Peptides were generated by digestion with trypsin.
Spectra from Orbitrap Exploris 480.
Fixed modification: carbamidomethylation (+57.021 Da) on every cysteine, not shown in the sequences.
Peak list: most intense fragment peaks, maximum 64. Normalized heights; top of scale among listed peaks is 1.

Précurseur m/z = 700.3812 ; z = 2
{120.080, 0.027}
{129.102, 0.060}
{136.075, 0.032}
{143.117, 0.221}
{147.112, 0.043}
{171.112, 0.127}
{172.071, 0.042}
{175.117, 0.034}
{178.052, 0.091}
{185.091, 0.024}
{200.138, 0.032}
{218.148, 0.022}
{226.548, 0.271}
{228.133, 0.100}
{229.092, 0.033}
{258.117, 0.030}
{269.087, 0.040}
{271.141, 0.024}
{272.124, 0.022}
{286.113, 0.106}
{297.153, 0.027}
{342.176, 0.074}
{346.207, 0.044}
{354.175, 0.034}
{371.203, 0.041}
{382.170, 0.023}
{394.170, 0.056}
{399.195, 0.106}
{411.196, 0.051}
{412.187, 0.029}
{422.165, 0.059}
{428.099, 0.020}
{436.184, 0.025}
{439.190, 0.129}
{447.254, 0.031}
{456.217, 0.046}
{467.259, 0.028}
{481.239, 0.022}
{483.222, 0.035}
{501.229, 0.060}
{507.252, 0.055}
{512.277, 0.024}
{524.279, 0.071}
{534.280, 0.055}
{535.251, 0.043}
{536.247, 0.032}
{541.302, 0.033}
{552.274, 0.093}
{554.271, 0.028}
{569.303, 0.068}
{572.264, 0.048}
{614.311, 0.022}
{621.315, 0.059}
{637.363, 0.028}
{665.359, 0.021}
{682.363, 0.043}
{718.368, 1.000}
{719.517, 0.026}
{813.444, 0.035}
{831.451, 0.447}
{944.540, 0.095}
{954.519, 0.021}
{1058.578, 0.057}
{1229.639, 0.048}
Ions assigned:
| m/z | ion |
|---|---|
| 129.102 | y1-H2O |
| 147.112 | y1 |
| 200.138 | y2-H2O |
| 218.148 | y2 |
| 271.141 | int(AAQ) |
| 342.176 | b4 |
| 346.207 | y4 |
| 439.190 | b5-NH3 |
| 447.254 | y5 |
| 456.217 | b5 |
| 534.280 | y6 |
| 552.274 | b6-NH3 |
| 569.303 | b6 |
| 813.444 | y9-H2O |
| 831.451 | y9 |
| 944.540 | y10 |
| 1058.578 | y11 |
Proposed sequence: AAAQNIVPTSTGAAK (confidence 98%)
PTMs: none | Monoisotopic mass: 1398.7467 Da | Precursor error: +0.8 ppm | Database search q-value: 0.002 | Observed mass: 1398.748 Da | Residues the ladder does not order: A1-Q4, V7-T9, G12-A13